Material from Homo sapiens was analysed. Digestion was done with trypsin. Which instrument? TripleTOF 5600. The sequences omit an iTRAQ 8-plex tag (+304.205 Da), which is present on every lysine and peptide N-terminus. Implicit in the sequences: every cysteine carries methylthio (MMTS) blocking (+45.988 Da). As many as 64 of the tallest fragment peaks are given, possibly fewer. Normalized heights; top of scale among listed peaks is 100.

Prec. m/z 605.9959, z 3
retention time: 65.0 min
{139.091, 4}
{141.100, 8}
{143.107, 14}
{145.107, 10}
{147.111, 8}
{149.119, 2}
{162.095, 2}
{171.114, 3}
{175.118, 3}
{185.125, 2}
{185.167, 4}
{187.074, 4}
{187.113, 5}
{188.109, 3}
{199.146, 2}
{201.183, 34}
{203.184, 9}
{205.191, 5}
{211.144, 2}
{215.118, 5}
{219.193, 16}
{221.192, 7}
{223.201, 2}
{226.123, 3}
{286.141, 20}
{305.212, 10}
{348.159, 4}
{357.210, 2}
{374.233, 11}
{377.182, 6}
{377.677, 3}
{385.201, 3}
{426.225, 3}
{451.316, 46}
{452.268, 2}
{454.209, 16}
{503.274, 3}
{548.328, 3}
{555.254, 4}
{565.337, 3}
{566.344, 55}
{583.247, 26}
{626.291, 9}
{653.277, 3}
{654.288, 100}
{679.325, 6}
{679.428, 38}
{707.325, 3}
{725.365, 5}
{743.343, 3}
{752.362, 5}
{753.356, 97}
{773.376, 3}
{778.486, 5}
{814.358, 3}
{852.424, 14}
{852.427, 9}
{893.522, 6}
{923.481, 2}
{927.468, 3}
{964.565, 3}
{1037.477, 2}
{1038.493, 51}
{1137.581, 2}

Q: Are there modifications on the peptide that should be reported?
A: No, none to report.

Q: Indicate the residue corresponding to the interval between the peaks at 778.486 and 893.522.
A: The difference is 115.036, which corresponds to aspartate (D), residue mass 115.027.

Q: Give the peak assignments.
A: 654.29 b3, 753.36 b4, 566.34 y2, 1038.49 b7, 451.32 y1, 679.43 y3, 583.25 b2, 286.14 int(VAD), 454.21 b1, 305.21 cleaved tag, 852.43 b5, 626.29 a3, 893.52 y5, 778.49 y4, 725.37 a4, 555.25 a2, 171.11 int(AV), 964.57 y6, 548.33 y2-H2O

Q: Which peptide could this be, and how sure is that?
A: CEAVVADVLDK
Assignment confidence: high, 99%

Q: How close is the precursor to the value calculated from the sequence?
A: That is an error of -4.0 ppm, since the calculated m/z is 605.9983.

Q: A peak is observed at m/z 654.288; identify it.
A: That peak, m/z 654.288, is b3: the first 3 residues (CEA), charge 1+.

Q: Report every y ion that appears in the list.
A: y1, y2, y3, y4, y5 and y6.

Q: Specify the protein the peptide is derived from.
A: Peroxisomal multifunctional enzyme type 2 (HSD17B4, P51659), residues 425 to 435.